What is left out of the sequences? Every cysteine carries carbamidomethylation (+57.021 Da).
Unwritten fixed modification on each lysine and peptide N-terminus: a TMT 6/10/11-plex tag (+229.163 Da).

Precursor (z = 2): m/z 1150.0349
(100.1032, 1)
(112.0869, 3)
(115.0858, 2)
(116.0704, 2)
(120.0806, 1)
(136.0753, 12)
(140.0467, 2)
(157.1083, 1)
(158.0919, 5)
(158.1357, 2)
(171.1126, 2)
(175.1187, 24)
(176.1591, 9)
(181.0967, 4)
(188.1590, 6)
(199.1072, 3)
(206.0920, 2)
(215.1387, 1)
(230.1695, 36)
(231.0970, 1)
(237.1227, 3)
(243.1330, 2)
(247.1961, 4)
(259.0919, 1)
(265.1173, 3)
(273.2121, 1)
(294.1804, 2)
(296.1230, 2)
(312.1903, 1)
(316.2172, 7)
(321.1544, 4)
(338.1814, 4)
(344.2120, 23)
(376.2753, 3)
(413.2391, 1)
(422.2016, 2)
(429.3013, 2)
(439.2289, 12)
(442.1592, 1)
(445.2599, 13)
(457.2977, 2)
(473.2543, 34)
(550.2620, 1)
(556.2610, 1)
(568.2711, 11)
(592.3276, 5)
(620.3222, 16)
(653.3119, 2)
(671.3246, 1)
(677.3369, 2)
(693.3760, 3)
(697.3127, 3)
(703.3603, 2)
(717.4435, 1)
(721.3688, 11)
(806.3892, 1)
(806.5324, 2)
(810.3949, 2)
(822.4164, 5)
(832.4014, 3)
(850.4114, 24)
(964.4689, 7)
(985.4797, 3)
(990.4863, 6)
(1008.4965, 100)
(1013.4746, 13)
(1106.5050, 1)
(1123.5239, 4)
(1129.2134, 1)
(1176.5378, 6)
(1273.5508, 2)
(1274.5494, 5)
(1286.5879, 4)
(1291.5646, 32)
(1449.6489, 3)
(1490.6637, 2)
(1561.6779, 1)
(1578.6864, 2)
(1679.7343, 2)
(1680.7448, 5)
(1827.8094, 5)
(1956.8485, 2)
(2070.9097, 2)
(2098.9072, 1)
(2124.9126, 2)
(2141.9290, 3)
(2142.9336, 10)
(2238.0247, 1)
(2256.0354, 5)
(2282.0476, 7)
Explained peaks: y1 +R = 175.12; y2 +Y = 338.18; y3 +T = 439.23; y4 +E = 568.27; y5 +E = 697.31; y6 +L = 810.39; y8 +PT = 1008.50; y9 +D = 1123.52; y10 +Y = 1286.59; y11 +Y = 1449.65; y12 +E = 1578.69; y13 +T = 1679.73; b1 +N = 344.21; b2 +E = 473.25; b3 +F = 620.32; b4 +T = 721.37; b5 +E = 850.41; b6 +Y = 1013.47; b7 +Y = 1176.54; b8 +D = 1291.56; y1-H2O = 157.11; y1-NH3 = 158.09; y2-NH3 = 321.15; y3-NH3 = 422.20; y4-H2O = 550.26; y8-H2O = 990.49; y9-NH3 = 1106.51; y12-NH3 = 1561.68; b4-H2O = 703.36; b5-H2O = 832.40; b8-H2O = 1273.55; a1 = 316.22; a2 = 445.26; a3 = 592.33; a4 = 693.38; a5 = 822.42; a6 = 985.48; internal PT-CO = 171.11; internal PT-H2O = 181.10; internal PT = 199.11; internal TL = 215.14; internal TE = 231.10; internal TY-CO = 237.12; internal LE = 243.13; internal EE = 259.09; internal TY = 265.12; internal PTL-H2O = 294.18; internal PTL = 312.19; internal YYD = 442.16; internal PTLEET = 671.32; immonium R-NH3 = 112.09; immonium F = 120.08; immonium Y = 136.08; intact tag = 230.17
Call: NEFTEYYDPTLEETYR (confidence 99%)
Modifications: only the fixed ones; Calculated monoisotopic mass: 2298.0531 Da; Backbone bonds with an ion: 14 of 15; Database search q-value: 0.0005; Neutral mass: 2298.055 Da; Order not shown by the fragments: P9-T10

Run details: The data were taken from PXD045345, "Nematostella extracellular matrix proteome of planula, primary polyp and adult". The sample comes from Nematostella vectensis. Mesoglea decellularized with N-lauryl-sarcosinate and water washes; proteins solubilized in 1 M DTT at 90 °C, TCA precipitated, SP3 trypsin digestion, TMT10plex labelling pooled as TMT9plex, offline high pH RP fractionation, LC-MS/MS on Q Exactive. The sample: material: decellularized mesoglea (extracellular matrix). The enzyme used for digestion was trypsin. Mass spectrometer used: Q Exactive.